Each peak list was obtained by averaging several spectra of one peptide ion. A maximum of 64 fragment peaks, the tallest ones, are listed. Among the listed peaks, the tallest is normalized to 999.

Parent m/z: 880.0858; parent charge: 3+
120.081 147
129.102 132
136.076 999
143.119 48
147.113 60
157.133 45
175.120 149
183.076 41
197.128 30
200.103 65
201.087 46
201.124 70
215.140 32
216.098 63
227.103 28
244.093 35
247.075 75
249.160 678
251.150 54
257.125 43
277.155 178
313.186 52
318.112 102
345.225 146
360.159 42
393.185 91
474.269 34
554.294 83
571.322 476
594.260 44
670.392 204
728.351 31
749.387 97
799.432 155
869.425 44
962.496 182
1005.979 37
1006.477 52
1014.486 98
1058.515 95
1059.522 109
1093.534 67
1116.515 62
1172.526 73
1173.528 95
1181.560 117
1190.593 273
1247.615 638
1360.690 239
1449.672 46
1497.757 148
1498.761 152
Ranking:
1. YLDMAQQYQHLGPMYEVPEGLR, 0.99
Calculated monoisotopic mass: 2637.2356 Da | Explained intensity: 80% | Order not fixed by the main ion series: Y1-L2, D3-M4, Q6-Q9, G20-L21
What each peak is:
120.081 147 ?
129.102 132 ?
136.076 999 imm Y
143.119 48 ?
147.113 60 ?
157.133 45 ?
175.120 149 y1
183.076 41 ?
197.128 30 internal VP
200.103 65 internal AQ
201.087 46 ?
201.124 70 ?
215.140 32 ?
216.098 63 ?
227.103 28 internal PE
244.093 35 ?
247.075 75 internal DM
249.160 678 a2
251.150 54 internal HL
257.125 43 internal QQ
277.155 178 b2
313.186 52 ?
318.112 102 internal DMA
345.225 146 y3
360.159 42 internal LDM
393.185 91 ?
474.269 34 y4
554.294 83 y5-17
571.322 476 y5
594.260 44 b5
670.392 204 y6
728.351 31 ?
749.387 97 y13^2
799.432 155 y7
869.425 44 ?
962.496 182 y8
1005.979 37 ?
1006.477 52 ?
1014.486 98 y17-17^2
1058.515 95 y18^2
1059.522 109 ?
1093.534 67 y9
1116.515 62 ?
1172.526 73 ?
1173.528 95 ?
1181.560 117 y20^2
1190.593 273 y10
1247.615 638 y11
1360.690 239 y12
1449.672 46 ?
1497.757 148 y13
1498.761 152 y13+i

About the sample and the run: Material from Escherichia coli was analysed. Fragmentation | HCD.